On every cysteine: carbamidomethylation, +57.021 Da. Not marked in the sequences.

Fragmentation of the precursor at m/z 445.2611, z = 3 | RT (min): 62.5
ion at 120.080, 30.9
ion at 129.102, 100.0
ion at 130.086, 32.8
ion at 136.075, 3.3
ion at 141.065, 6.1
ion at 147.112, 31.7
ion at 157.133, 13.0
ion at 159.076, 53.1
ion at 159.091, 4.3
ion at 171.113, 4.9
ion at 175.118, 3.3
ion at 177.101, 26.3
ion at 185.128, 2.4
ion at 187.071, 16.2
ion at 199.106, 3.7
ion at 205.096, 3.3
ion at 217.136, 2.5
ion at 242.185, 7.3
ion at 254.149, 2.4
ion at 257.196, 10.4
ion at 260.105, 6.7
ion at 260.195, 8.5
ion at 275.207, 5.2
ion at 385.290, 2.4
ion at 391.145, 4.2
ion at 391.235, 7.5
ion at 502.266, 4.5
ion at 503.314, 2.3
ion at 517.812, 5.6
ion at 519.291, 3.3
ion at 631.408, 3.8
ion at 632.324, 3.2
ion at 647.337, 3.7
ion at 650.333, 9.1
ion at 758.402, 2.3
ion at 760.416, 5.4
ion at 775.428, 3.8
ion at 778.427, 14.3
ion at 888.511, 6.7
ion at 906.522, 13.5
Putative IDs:
1. DAIKKKMQMLK (99%)
Mods: none | Elemental formula: C58H108N16O15S2 | Theoretical neutral mass: 1332.7621 Da | Error: -0.5 ppm | Share of listed intensity explained: 73% | Precursor neutral mass: 1332.761 Da
Marked peaks:
- 129.102: y1-18
- 130.086: y1-17
- 147.112: y1
- 157.133: internal-AI-28
- 159.076: a2
- 185.128: internal-AI
- 187.071: b2
- 242.185: y2-18
- 257.196: internal-KK
- 260.105: internal-MQ
- 260.195: y2
- 385.290: internal-KKK
- 391.145: internal-MQM
- 391.235: y3
- 502.266: y4-17
- 517.812: y8^2
- 519.291: y4
- 650.333: y5
- 778.427: y6
- 906.522: y7

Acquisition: The sample originates from Homo sapiens. The sample: clinical group: histologically normal; time: adult; material: rectum; extract: basic reversed-phase peptide fractionation; method: basic reversed-phase fractionation, LTQ Orbitrap Elite; fraction: 06. Peptides were produced with trypsin as the protease. How were the ions fragmented? By HCD.